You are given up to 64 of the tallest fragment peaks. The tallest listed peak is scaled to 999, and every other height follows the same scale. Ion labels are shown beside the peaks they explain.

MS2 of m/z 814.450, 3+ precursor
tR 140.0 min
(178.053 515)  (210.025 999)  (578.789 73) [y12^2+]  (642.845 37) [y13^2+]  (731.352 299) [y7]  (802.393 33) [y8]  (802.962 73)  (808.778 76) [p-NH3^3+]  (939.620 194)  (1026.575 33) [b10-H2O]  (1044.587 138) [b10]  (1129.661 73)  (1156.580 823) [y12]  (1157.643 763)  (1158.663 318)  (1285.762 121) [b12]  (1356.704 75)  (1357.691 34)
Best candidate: RPGYVAVTLSLKPTGVAPGDVTDK [low, 60%]
Precursor neutral mass: 2440.328 Da

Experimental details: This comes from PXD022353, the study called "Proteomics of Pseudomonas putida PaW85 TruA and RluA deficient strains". The sample was taken from Pseudomonas putida KT2440. Sample details: strain: PaW85 (KT2440 isogenic); material: whole cells; genotype: rluA deletion; medium: M9 glucose + casamino acids; time: mid-log phase. Protein cleavage by trypsin. Instrument used: LTQ Orbitrap XL.